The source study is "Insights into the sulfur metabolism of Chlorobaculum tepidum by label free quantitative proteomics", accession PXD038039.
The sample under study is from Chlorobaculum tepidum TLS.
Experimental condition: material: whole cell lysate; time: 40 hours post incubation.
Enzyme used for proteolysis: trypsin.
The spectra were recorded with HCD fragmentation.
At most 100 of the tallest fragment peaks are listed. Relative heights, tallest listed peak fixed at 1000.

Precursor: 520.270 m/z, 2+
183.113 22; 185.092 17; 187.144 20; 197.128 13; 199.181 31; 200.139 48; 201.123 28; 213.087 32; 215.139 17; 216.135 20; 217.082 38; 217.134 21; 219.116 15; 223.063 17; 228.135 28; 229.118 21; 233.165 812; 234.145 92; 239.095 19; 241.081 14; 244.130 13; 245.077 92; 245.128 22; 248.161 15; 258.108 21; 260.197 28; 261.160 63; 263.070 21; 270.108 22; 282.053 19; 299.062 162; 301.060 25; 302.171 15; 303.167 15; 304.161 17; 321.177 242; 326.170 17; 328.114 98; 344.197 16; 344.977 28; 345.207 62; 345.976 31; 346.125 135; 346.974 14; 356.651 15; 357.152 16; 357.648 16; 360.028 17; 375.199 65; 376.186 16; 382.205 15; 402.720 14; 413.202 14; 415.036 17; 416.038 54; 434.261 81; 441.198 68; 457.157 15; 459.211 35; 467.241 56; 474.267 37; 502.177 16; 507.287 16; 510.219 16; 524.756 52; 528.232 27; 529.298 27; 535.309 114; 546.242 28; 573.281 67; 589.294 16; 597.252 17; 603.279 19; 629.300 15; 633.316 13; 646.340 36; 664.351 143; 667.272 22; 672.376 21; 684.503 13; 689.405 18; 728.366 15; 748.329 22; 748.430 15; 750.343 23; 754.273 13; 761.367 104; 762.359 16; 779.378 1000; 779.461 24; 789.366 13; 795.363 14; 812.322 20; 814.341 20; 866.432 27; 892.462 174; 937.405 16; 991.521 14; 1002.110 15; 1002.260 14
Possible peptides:
- FIDETLSSK (0.99)
Formula: C46H74N10O17
Share of listed intensity explained: 65%
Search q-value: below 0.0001
From protein: prolyl oligopeptidase (CT1301, Q8KCV9)
Location: 413-421
Protein's organism: Chlorobaculum tepidum
Order not fixed by the main ion series: S8-K9
Peaks accounted for:
  234.145 y(2)
  321.177 y(3)
  434.261 y(4)
  535.309 y(5)
  664.351 y(6)
  779.378 y(7)
  892.462 y(8)
  261.160 b(2)
  376.186 b(3)
  216.135 y(2)-H2O
  303.167 y(3)-H2O
  646.340 y(6)-H2O
  761.367 y(7)-H2O
  762.359 y(7)-NH3
  233.165 a(2)
  183.113 int(LS-H2O)
  187.144 int(TL-CO)
  197.128 int(TL-H2O)
  201.123 int(LS)
  215.139 int(TL)
  217.082 int(DE-CO)
  229.118 int(ID)
  245.077 int(DE)
  302.171 int(TLS)
  328.114 int(DET-H2O)
  346.125 int(DET)
  459.211 int(IDET)